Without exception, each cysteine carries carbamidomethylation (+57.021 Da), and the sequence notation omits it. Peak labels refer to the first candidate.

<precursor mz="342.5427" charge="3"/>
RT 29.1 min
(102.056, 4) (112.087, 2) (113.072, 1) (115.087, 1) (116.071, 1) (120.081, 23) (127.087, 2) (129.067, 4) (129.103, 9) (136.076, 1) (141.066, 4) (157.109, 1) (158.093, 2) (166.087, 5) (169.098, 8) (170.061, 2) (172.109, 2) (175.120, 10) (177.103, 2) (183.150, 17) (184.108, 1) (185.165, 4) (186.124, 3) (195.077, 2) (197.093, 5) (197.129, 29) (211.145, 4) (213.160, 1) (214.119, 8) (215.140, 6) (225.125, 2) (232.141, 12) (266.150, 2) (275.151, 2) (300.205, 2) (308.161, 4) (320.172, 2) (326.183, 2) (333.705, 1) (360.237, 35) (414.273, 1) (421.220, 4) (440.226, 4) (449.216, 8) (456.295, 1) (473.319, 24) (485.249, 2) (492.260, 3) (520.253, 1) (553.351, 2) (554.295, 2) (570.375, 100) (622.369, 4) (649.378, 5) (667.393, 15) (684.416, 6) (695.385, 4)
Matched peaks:
175.120 y1
232.141 y2
360.237 y3
473.319 y4
570.375 y5
684.416 y6
157.109 y1-H2O
158.093 y1-NH3
172.109 y3-NH3 2+
456.295 y4-NH3
553.351 y5-NH3
667.393 y6-NH3
225.125 b2-H2O
102.056 a1
215.140 a2
183.150 internal PI-CO
185.165 internal LV-CO
186.124 internal KG
211.145 internal PI
213.160 internal LV
214.119 internal VN
112.087 imm R-NH3
Putative peptide: ELVNPIKGR
Probability correct: 99%
Mods: none
Elemental formula: C45H80N14O13
Precursor error: +3.3 ppm
Matched intensity: 63%
From protein: Uncharacterized protein (FUT82_16430, A0A0B7GTY8)
Measured neutral mass: 1024.606 Da
Order taken from the database: E1-V3

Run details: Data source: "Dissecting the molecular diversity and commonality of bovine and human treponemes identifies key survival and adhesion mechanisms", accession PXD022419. The sample: material: cell pellet. Proteins were cut into peptides with trypsin. Tandem mass spectra were obtained on Q Exactive.